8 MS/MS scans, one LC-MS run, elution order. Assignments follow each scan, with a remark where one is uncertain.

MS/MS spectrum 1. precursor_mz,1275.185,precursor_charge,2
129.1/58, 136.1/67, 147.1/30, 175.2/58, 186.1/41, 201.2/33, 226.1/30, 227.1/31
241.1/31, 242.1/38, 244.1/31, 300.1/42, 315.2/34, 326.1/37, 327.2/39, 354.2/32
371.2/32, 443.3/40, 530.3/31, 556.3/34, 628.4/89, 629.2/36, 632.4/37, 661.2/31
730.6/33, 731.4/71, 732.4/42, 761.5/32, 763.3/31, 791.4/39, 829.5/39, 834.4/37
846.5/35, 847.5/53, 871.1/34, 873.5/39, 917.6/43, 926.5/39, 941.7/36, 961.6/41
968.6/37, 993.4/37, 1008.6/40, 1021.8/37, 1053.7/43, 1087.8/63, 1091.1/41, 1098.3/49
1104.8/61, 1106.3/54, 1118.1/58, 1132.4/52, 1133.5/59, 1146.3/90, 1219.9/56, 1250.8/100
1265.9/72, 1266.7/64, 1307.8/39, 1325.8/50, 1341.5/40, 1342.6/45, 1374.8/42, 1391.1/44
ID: TVLELQYVLDKLGDDDVRTDLK as its M+1 isotope 98%
Modifications: none
Cleavages seen: 12 of 21
Annotation:
129.1/58 y1-H2O, 136.1/67 Y immonium, 147.1/30 y1, 175.2/58 ?, 186.1/41 ?, 201.2/33 b2, 226.1/30 ?, 227.1/31 ?
241.1/31 ?, 242.1/38 ?, 244.1/31 ?, 300.1/42 ?, 315.2/34 ?, 326.1/37 ?, 327.2/39 ?, 354.2/32 ?
371.2/32 ?, 443.3/40 b4, 530.3/31 ?, 556.3/34 b5, 628.4/89 ?, 629.2/36 ?, 632.4/37 y5, 661.2/31 ?
730.6/33 ?, 731.4/71 y6, 732.4/42 y6 isotope, 761.5/32 ?, 763.3/31 ?, 791.4/39 ?, 829.5/39 ?, 834.4/37 ?
846.5/35 y7, 847.5/53 b7, 871.1/34 ?, 873.5/39 ?, 917.6/43 ?, 926.5/39 ?, 941.7/36 ?, 961.6/41 y8
968.6/37 ?, 993.4/37 ?, 1008.6/40 ?, 1021.8/37 ?, 1053.7/43 y18++, 1087.8/63 ?, 1091.1/41 ?, 1098.3/49 ?
1104.8/61 ?, 1106.3/54 ?, 1118.1/58 y19++, 1132.4/52 ?, 1133.5/59 y10, 1146.3/90 ?, 1219.9/56 ?, 1250.8/100 ?
1265.9/72 p-H2O++, 1266.7/64 ?, 1307.8/39 ?, 1325.8/50 ?, 1341.5/40 ?, 1342.6/45 ?, 1374.8/42 y12, 1391.1/44 ?

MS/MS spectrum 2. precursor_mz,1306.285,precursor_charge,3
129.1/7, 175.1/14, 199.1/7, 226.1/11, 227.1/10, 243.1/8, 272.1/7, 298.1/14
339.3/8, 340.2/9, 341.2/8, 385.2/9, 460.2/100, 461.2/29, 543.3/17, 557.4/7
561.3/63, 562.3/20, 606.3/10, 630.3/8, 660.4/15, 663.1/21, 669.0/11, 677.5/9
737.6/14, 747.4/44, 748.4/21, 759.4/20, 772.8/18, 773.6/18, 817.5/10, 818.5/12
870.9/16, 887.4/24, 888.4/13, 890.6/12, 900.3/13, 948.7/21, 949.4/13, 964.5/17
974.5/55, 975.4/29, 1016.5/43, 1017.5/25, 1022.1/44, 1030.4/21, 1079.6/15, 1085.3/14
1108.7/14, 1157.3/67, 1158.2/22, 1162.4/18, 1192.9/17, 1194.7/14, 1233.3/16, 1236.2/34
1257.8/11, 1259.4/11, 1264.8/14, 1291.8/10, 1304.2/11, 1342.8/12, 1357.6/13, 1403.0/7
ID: RDISASEGASPASLMAMGTTSPQLSLSSS[Phospho]PTASVTPSTR 85%; RDISASEGASPASLMAMGTTSPQLSLS[Phospho]SSPTASVTPSTR 5%; RDISASEGASPASLMAMGTTSPQLSLSS[Phospho]SPTASVTPSTR 5%
Modifications: phosphorylation on S29
Cleavages seen: 17 of 38
Annotation (top candidate):
129.1/7 a1, 175.1/14 y1, 199.1/7 ?, 226.1/11 ?, 227.1/10 ?, 243.1/8 ?, 272.1/7 b2, 298.1/14 ?
339.3/8 ?, 340.2/9 ?, 341.2/8 ?, 385.2/9 b3, 460.2/100 y4, 461.2/29 y4 isotope, 543.3/17 b5 or y5-H2O, 557.4/7 ?
561.3/63 y5, 562.3/20 y5 isotope, 606.3/10 ?, 630.3/8 ?, 660.4/15 y6, 663.1/21 ?, 669.0/11 ?, 677.5/9 ?
737.6/14 b15++, 747.4/44 y7, 748.4/21 y7 isotope, 759.4/20 b7, 772.8/18 b16++, 773.6/18 ?, 817.5/10 ?, 818.5/12 y8
870.9/16 ?, 887.4/24 b9, 888.4/13 b9 isotope, 890.6/12 ?, 900.3/13 ?, 948.7/21 y18++, 949.4/13 ?, 964.5/17 ?
974.5/55 b10, 975.4/29 b10 isotope, 1016.5/43 y10, 1017.5/25 y10 isotope, 1022.1/44 ?, 1030.4/21 ?, 1079.6/15 ?, 1085.3/14 ?
1108.7/14 ?, 1157.3/67 ?, 1158.2/22 ?, 1162.4/18 ?, 1192.9/17 ?, 1194.7/14 ?, 1233.3/16 ?, 1236.2/34 ?
1257.8/11 ?, 1259.4/11 ?, 1264.8/14 ?, 1291.8/10 ?, 1304.2/11 ?, 1342.8/12 b14, 1357.6/13 y13, 1403.0/7 ?

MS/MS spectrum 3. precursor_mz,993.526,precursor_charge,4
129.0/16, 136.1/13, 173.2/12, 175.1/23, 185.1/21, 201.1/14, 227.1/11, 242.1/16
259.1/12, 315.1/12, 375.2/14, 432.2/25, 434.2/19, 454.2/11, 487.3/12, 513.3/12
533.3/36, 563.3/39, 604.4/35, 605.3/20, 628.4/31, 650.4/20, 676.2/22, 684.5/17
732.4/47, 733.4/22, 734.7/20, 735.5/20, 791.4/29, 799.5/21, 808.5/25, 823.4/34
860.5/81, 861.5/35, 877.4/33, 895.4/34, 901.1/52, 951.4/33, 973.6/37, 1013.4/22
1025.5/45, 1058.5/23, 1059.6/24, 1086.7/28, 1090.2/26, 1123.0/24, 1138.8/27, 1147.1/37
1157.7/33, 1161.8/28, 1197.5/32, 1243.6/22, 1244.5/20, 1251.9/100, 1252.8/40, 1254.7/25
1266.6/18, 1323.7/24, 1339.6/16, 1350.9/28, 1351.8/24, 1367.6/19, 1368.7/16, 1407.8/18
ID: LKENDQILAINDTPLDQN[Deamidated]ISHQQAIALLQQATGSLR 35%; LKENDQILAINDTPLDQ[Deamidated]NISHQQAIALLQQATGSLR 30%; LKENDQILAINDTPLDQNISHQ[Deamidated]QAIALLQQATGSLR 15%; LKENDQILAINDTPLDQNISHQQ[Deamidated]AIALLQQATGSLR 10%
Annotation (top candidate):
129.0/16 ?, 136.1/13 ?, 173.2/12 ?, 175.1/23 y1, 185.1/21 ?, 201.1/14 ?, 227.1/11 ?, 242.1/16 b2
259.1/12 ?, 315.1/12 ?, 375.2/14 y3, 432.2/25 y4, 434.2/19 ?, 454.2/11 ?, 487.3/12 y9++, 513.3/12 b9++
533.3/36 y5, 563.3/39 ?, 604.4/35 y6, 605.3/20 ?, 628.4/31 ?, 650.4/20 ?, 676.2/22 ?, 684.5/17 b12++ or y19+++
732.4/47 y7, 733.4/22 y7 isotope, 734.7/20 ?, 735.5/20 ?, 791.4/29 ?, 799.5/21 y15++, 808.5/25 ?, 823.4/34 b7-H2O
860.5/81 y8, 861.5/35 y8 isotope, 877.4/33 ?, 895.4/34 ?, 901.1/52 ?, 951.4/33 ?, 973.6/37 y9, 1013.4/22 ?
1025.5/45 b9 or y19++, 1058.5/23 ?, 1059.6/24 ?, 1086.7/28 y10, 1090.2/26 ?, 1123.0/24 ?, 1138.8/27 b10 or y21-NH3++, 1147.1/37 y21++ or b31+++
1157.7/33 y11, 1161.8/28 ?, 1197.5/32 ?, 1243.6/22 ?, 1244.5/20 ?, 1251.9/100 b22++, 1252.8/40 ?, 1254.7/25 ?
1266.6/18 b35+++, 1323.7/24 ?, 1339.6/16 ?, 1350.9/28 ?, 1351.8/24 ?, 1367.6/19 b12, 1368.7/16 b12 isotope, 1407.8/18 b25++

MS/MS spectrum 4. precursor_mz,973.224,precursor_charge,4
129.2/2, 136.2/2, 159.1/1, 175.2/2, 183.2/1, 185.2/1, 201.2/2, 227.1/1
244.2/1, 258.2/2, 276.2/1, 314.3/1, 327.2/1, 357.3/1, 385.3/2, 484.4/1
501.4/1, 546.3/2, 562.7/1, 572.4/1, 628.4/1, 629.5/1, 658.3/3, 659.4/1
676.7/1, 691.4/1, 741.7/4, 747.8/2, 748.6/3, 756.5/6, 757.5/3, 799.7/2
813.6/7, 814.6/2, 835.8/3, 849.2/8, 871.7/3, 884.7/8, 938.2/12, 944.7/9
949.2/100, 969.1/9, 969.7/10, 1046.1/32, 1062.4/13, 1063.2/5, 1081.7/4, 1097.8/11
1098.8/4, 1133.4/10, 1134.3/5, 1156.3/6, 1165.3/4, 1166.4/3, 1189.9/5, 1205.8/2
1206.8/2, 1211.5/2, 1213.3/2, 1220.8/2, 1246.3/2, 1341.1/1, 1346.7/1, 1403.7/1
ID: RTS[Phospho]SEDLRDATSLLAAGEGGLLDEVEPLRPDELER 50%; RTSS[Phospho]EDLRDATSLLAAGEGGLLDEVEPLRPDELER 30%
Annotation (top candidate):
129.2/2 ?, 136.2/2 ?, 159.1/1 ?, 175.2/2 y1, 183.2/1 ?, 185.2/1 ?, 201.2/2 ?, 227.1/1 ?
244.2/1 ?, 258.2/2 ?, 276.2/1 ?, 314.3/1 ?, 327.2/1 ?, 357.3/1 ?, 385.3/2 ?, 484.4/1 ?
501.4/1 ?, 546.3/2 ?, 562.7/1 ?, 572.4/1 ?, 628.4/1 ?, 629.5/1 ?, 658.3/3 b6-H3PO4, 659.4/1 b6-H3PO4 isotope
676.7/1 ?, 691.4/1 ?, 741.7/4 y12++, 747.8/2 ?, 748.6/3 ?, 756.5/6 ?, 757.5/3 ?, 799.7/2 b15-H3PO4++
813.6/7 b14++, 814.6/2 ?, 835.8/3 b16-H3PO4++, 849.2/8 b15++, 871.7/3 ?, 884.7/8 b16++, 938.2/12 ?, 944.7/9 ?
949.2/100 p-H3PO4++++, 969.1/9 ?, 969.7/10 ?, 1046.1/32 ?, 1062.4/13 y19++, 1063.2/5 ?, 1081.7/4 ?, 1097.8/11 y20++
1098.8/4 ?, 1133.4/10 y21++, 1134.3/5 ?, 1156.3/6 b23-H3PO4++, 1165.3/4 ?, 1166.4/3 ?, 1189.9/5 y22++, 1205.8/2 ?
1206.8/2 ?, 1211.5/2 ?, 1213.3/2 ?, 1220.8/2 ?, 1246.3/2 ?, 1341.1/1 ?, 1346.7/1 ?, 1403.7/1 ?

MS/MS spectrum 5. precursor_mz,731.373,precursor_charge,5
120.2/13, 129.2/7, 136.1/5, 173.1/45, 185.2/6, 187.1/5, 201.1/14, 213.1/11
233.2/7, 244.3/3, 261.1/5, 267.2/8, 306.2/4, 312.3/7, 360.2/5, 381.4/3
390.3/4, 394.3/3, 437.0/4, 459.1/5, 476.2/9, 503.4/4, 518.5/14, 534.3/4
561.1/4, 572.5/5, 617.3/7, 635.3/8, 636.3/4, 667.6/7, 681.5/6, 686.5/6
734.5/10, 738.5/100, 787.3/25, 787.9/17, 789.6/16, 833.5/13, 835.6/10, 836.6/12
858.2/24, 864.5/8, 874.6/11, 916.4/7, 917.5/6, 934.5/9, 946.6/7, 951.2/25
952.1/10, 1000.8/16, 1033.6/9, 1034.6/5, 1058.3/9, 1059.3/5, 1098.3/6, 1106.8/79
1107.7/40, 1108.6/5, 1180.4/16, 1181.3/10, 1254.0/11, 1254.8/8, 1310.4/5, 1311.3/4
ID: TVPAHVETVVLFFPDVWHCLPTRSEWETLSR as its M+1 isotope 75%
Annotation:
120.2/13 F immonium, 129.2/7 ?, 136.1/5 ?, 173.1/45 a2, 185.2/6 ?, 187.1/5 ?, 201.1/14 b2, 213.1/11 ?
233.2/7 ?, 244.3/3 y2-H2O, 261.1/5 ?, 267.2/8 ?, 306.2/4 ?, 312.3/7 ?, 360.2/5 ?, 381.4/3 ?
390.3/4 ?, 394.3/3 ?, 437.0/4 ?, 459.1/5 ?, 476.2/9 y4, 503.4/4 ?, 518.5/14 ?, 534.3/4 ?
561.1/4 ?, 572.5/5 ?, 617.3/7 ?, 635.3/8 ?, 636.3/4 ?, 667.6/7 y16+++, 681.5/6 y11++, 686.5/6 ?
734.5/10 b7, 738.5/100 ?, 787.3/25 y19+++, 787.9/17 ?, 789.6/16 y13++, 833.5/13 ?, 835.6/10 b8, 836.6/12 ?
858.2/24 y14++, 864.5/8 ?, 874.6/11 ?, 916.4/7 b9-H2O, 917.5/6 b9-H2O isotope, 934.5/9 b9, 946.6/7 ?, 951.2/25 y15++
952.1/10 ?, 1000.8/16 y16++, 1033.6/9 b10, 1034.6/5 b10 isotope, 1058.3/9 y17++, 1059.3/5 ?, 1098.3/6 ?, 1106.8/79 y18++
1107.7/40 ?, 1108.6/5 ?, 1180.4/16 y19++, 1181.3/10 ?, 1254.0/11 y20++, 1254.8/8 ?, 1310.4/5 y21++, 1311.3/4 ?

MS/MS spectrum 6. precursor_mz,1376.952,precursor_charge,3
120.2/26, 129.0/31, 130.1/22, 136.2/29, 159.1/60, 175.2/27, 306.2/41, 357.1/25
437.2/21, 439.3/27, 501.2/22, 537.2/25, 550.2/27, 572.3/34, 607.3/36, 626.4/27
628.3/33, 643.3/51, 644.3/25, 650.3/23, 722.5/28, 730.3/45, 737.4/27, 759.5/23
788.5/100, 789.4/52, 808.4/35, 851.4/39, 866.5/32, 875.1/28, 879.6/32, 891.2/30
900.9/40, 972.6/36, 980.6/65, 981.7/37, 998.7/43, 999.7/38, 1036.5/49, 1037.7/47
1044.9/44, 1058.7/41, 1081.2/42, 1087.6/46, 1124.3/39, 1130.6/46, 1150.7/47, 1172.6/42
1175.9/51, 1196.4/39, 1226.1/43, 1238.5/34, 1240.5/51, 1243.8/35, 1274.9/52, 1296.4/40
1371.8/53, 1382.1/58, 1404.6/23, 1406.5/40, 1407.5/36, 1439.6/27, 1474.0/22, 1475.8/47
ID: TGFWDCCSTSYAQSLEFDGSEGNAIAN[Deamidated]SVGEIPSKLSEK 50%; TGFWDCCSTSYAQSLEFDGSEGN[Deamidated]AIANSVGEIPSKLSEK 30%
Annotation (top candidate):
120.2/26 F immonium, 129.0/31 y1-H2O, 130.1/22 ?, 136.2/29 Y immonium, 159.1/60 ?, 175.2/27 ?, 306.2/41 b3, 357.1/25 ?
437.2/21 ?, 439.3/27 ?, 501.2/22 b9++, 537.2/25 ?, 550.2/27 ?, 572.3/34 ?, 607.3/36 b5, 626.4/27 b11++
628.3/33 ?, 643.3/51 ?, 644.3/25 ?, 650.3/23 ?, 722.5/28 ?, 730.3/45 ?, 737.4/27 ?, 759.5/23 ?
788.5/100 y7, 789.4/52 y7 isotope, 808.4/35 ?, 851.4/39 ?, 866.5/32 ?, 875.1/28 ?, 879.6/32 y17++, 891.2/30 ?
900.9/40 ?, 972.6/36 y19++, 980.6/65 ?, 981.7/37 ?, 998.7/43 ?, 999.7/38 ?, 1036.5/49 ?, 1037.7/47 ?
1044.9/44 y21++, 1058.7/41 ?, 1081.2/42 ?, 1087.6/46 y10, 1124.3/39 ?, 1130.6/46 ?, 1150.7/47 ?, 1172.6/42 ?
1175.9/51 y23++, 1196.4/39 ?, 1226.1/43 ?, 1238.5/34 ?, 1240.5/51 y24++, 1243.8/35 b23++, 1274.9/52 ?, 1296.4/40 ?
1371.8/53 ?, 1382.1/58 ?, 1404.6/23 y27++, 1406.5/40 ?, 1407.5/36 ?, 1439.6/27 y28++, 1474.0/22 ?, 1475.8/47 ?

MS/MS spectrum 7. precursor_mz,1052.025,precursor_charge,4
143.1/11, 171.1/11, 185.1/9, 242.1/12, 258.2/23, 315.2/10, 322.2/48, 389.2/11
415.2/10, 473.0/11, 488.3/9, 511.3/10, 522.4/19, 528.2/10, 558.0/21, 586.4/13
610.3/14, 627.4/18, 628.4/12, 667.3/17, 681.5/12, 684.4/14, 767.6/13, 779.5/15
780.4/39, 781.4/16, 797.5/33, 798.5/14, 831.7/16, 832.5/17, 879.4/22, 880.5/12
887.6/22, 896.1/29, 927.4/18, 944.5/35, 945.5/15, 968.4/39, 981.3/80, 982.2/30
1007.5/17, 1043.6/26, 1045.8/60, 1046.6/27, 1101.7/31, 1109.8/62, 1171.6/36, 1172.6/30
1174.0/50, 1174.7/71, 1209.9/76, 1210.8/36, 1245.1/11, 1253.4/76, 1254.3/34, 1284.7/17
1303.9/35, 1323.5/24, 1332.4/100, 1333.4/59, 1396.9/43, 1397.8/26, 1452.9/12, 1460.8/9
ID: LAGGNDVGIFVAGIQEGTSAEQEGLQEGDQILKVNTQDFR as its M+1 isotope 80%
Annotation:
143.1/11 ?, 171.1/11 ?, 185.1/9 b2, 242.1/12 b3, 258.2/23 ?, 315.2/10 ?, 322.2/48 y2, 389.2/11 ?
415.2/10 ?, 473.0/11 b10++, 488.3/9 ?, 511.3/10 b6-NH3, 522.4/19 b11++, 528.2/10 b6, 558.0/21 b12++, 586.4/13 b13++
610.3/14 b7-NH3, 627.4/18 b7, 628.4/12 ?, 667.3/17 b8-NH3, 681.5/12 y11++, 684.4/14 b8, 767.6/13 y13++, 779.5/15 b9-H2O
780.4/39 y6, 781.4/16 y6 isotope, 797.5/33 b9, 798.5/14 b9 isotope, 831.7/16 ?, 832.5/17 ?, 879.4/22 y7, 880.5/12 y7 isotope
887.6/22 ?, 896.1/29 y15++, 927.4/18 b10-NH3, 944.5/35 b10, 945.5/15 b10 isotope, 968.4/39 ?, 981.3/80 y17++, 982.2/30 ?
1007.5/17 y8, 1043.6/26 b11, 1045.8/60 y18++, 1046.6/27 ?, 1101.7/31 ?, 1109.8/62 y19++, 1171.6/36 b13, 1172.6/30 b13 isotope
1174.0/50 y20++, 1174.7/71 ?, 1209.9/76 y21++, 1210.8/36 ?, 1245.1/11 ?, 1253.4/76 y22++, 1254.3/34 ?, 1284.7/17 b14
1303.9/35 y23++, 1323.5/24 ?, 1332.4/100 y24++, 1333.4/59 ?, 1396.9/43 y25++, 1397.8/26 ?, 1452.9/12 ?, 1460.8/9 y26++

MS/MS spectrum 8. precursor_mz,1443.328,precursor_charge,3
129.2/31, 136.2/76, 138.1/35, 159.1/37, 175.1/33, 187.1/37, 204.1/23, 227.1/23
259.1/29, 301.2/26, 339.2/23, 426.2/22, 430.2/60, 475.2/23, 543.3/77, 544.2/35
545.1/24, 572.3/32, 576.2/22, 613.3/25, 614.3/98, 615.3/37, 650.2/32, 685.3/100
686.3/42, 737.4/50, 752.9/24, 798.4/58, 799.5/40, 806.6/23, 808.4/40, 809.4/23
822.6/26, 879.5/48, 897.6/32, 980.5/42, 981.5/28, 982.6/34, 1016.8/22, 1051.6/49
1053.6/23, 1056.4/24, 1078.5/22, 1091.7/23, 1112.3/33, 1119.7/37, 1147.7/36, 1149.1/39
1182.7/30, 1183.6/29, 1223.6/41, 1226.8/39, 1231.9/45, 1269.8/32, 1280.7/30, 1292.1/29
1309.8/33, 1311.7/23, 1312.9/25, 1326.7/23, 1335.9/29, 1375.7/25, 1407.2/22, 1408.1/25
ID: QQAVREDEEN[Deamidated]NENDSDDTDLQIFCVSCGHPINPRVALR 20%; QQAVREDEENNENDSDDTDLQIFCVSCGHPINPRVALR as its M+1 isotope 15%; QQAVREDEENNEN[Deamidated]DSDDTDLQIFCVSCGHPINPRVALR 10%; QQAVREDEENN[Deamidated]ENDSDDTDLQIFCVSCGHPINPRVALR 5%
Annotation (top candidate):
129.2/31 ?, 136.2/76 ?, 138.1/35 ?, 159.1/37 ?, 175.1/33 y1, 187.1/37 ?, 204.1/23 ?, 227.1/23 ?
259.1/29 ?, 301.2/26 ?, 339.2/23 ?, 426.2/22 ?, 430.2/60 ?, 475.2/23 ?, 543.3/77 b9++, 544.2/35 ?
545.1/24 ?, 572.3/32 ?, 576.2/22 ?, 613.3/25 ?, 614.3/98 y5, 615.3/37 y5 isotope, 650.2/32 ?, 685.3/100 ?
686.3/42 ?, 737.4/50 ?, 752.9/24 ?, 798.4/58 ?, 799.5/40 ?, 806.6/23 ?, 808.4/40 ?, 809.4/23 ?
822.6/26 ?, 879.5/48 ?, 897.6/32 ?, 980.5/42 ?, 981.5/28 ?, 982.6/34 ?, 1016.8/22 ?, 1051.6/49 ?
1053.6/23 ?, 1056.4/24 ?, 1078.5/22 ?, 1091.7/23 ?, 1112.3/33 ?, 1119.7/37 y20++, 1147.7/36 ?, 1149.1/39 ?
1182.7/30 ?, 1183.6/29 ?, 1223.6/41 ?, 1226.8/39 ?, 1231.9/45 ?, 1269.8/32 ?, 1280.7/30 b22++, 1292.1/29 ?
1309.8/33 ?, 1311.7/23 ?, 1312.9/25 ?, 1326.7/23 ?, 1335.9/29 ?, 1375.7/25 ?, 1407.2/22 ?, 1408.1/25 ?

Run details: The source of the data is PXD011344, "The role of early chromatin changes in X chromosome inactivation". Derived from Mus musculus. Sample conditions: strain: TX1072 female embryonic stem cell line or derived clone; material: embryonic stem cell nuclear extract; extract: anti-FLAG immunoprecipitation, on-bead digest. Digestion of the proteins employed trypsin. Fragmentation was carried out by HCD, with Orbitrap Fusion as the instrument. Expect fragment mass errors of up to 0.5 m/z.